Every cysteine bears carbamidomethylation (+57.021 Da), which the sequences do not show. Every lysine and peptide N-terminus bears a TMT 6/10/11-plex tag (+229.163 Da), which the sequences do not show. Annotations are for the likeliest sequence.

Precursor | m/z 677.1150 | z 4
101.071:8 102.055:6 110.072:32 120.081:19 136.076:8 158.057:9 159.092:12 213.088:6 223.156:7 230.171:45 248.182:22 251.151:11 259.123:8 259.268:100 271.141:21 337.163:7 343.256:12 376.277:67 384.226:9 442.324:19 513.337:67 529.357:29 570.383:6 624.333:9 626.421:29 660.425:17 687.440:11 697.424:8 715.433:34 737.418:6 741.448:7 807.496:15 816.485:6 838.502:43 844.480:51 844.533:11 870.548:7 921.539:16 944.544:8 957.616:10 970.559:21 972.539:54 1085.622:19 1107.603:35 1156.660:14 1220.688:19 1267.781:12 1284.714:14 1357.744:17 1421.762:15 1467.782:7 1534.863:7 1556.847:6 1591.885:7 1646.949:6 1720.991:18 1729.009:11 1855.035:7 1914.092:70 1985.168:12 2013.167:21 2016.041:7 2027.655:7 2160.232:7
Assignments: y1 +K = 376.277, y2 +H = 513.337, y3 +L = 626.421, y4 +D = 741.448, y5 +P = 838.502, b1 +I = 343.256, b2 +V = 442.324, b3 +S = 529.357, b4 +W = 715.433, b5 +E = 844.480, b6 +Q = 972.539, b7 +I = 1085.622, b8 +A = 1156.660, b9 +Q = 1284.714, b11 +HL = 1534.863, b12 +G = 1591.885, y6-CH4SO = 921.539, y8-CH4SO = 1107.603, y9-CH4SO = 1220.688, y10-CH4SO = 1357.744, y12-CH4SO = 1556.847, b4-H2O = 697.424, b16-CH4SO = 2016.041, a4 = 687.440, a5 = 816.485, a6 = 944.544, int PD = 213.088, int HL-CO = 223.156, int HL = 251.151, int AQH = 337.163, imm(Q) = 101.071, imm(E) = 102.055, imm(H) = 110.072, imm(W) = 159.092, cleaved tag = 230.171
Leading candidate: IVSWEQIAQHLGEM(+15.99)PDLHK
Match confidence: almost certain, 99%
Modified residues: oxidation on M14
Elemental formula: C116[13C]8H195N29[15N]2O34S
Error: -3.8 ppm
Share of listed intensity explained: 60%
Bonds covered: 16 of 18
Source protein: 3-phytase (phy, P42094)
Position in protein: 351-369
Taxon: Bacillus subtilis
Neutral mass: 2704.431 Da
Stretches of unproven order: H10-L11, E13-M14

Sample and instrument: Taxon: Bacillus subtilis PY79. Sample details: strain: PY79; material: mature spores; extract: high pH reversed-phase peptide fraction; fraction: 6. Proteins were proteolysed with trypsin. The data come from Orbitrap Fusion.